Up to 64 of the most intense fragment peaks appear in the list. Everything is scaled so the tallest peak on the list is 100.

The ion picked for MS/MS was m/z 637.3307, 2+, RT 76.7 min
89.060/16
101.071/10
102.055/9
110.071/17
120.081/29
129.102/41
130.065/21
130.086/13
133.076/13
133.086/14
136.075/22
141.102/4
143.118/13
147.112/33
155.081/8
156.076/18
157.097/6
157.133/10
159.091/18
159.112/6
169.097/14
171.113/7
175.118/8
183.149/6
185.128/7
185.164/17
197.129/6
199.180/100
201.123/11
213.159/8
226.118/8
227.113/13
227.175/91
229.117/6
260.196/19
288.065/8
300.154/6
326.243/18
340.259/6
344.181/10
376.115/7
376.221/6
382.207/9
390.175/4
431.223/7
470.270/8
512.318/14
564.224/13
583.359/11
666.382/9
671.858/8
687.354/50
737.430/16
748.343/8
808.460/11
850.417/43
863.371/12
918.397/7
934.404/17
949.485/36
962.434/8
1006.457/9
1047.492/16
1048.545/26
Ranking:
#1 LILADALC[+71.0371]YAH: confident, 99%
Backbone bonds with an ion: 8 of 10
Protein: Cytosol aminopeptidase (LAP3, P28838)
Position in protein: 369-379
Organism: Homo sapiens
Measured neutral mass: 1272.647 Da
Specificity: one end was not made by the enzyme
Order taken from the database: A6-L7
Annotated peaks: imm. H 110.071; imm. Y 136.075; y1 156.076; a2 199.180; y2 227.113; b2 227.175; int. LAD 300.154; b3 340.259; y3 390.175; y4 564.224; y6 748.343; y7 863.371; y8 934.404; y9 1047.492

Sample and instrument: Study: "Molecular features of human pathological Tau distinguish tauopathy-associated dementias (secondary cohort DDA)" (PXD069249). The material is from Homo sapiens. Sample details: material: brain tissue, Brodmann area 39; extract: sarkosyl-insoluble fraction; clinical group: Pick's disease. The peptides result from digestion with trypsin. How were the spectra acquired? On Q Exactive HF, using HCD.